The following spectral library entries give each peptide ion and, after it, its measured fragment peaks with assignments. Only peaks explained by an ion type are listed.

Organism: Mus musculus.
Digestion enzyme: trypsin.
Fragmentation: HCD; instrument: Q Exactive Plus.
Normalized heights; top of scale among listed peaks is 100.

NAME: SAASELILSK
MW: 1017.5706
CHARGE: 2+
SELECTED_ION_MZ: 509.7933
m/z (Th) & int & ion \\
84.045 & 9 & imm. E-H2O \\
84.081 & 12 & imm. K-NH3 \\
86.097 & 100 & imm. L/I \\
102.055 & 8 & imm. E \\
129.102 & 13 & y1-H2O \\
130.086 & 6 & y1-NH3 \\
131.081 & 41 & a2 \\
147.112 & 12 & y1 \\
159.076 & 32 & b2 \\
230.113 & 5 & b3 \\
234.144 & 9 & y2 \\
330.168 & 6 & int. SEL \\
347.229 & 9 & y3 \\
401.203 & 6 & int. ASEL \\
460.314 & 4 & y4 \\
573.398 & 5 & y5 \\
789.472 & 7 & y7 \\
860.507 & 8 & y8 \\
Conf.: secure